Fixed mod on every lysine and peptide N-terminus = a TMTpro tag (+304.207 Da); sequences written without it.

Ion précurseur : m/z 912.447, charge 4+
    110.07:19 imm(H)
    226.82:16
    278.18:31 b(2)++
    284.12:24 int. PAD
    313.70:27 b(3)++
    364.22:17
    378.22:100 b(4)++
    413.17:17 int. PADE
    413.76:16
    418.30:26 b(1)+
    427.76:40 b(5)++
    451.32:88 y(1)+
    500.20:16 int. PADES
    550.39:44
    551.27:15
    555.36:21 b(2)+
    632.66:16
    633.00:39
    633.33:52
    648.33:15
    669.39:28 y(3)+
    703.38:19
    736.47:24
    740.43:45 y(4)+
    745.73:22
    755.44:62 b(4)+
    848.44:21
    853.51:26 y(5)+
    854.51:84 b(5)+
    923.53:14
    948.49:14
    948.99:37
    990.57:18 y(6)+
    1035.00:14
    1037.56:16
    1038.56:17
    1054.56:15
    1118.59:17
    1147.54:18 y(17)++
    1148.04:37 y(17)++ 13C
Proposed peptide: IHAEVPADESPEMTEGYEGFYHLASMK
Certainty: high
Mods: only the fixed ones
Chemical formula: C150[13C]14H246N34[15N]4O51S2
Share of listed intensity explained: 61%
Cleavages seen: 11 of 26
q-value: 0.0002
Precursor neutral mass: 3645.759 Da
Likely also present: NNDTVHDFTKDPIQPYIDGEWVK (4+, m/z 911.73): y(2)+ 550.39, b(3)+ 648.33, y(3)+ 736.47, b(5)+ 848.44, y(6)+ 1037.56

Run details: The digest was prepared with trypsin. Note that the instrument was Orbitrap Fusion Lumos.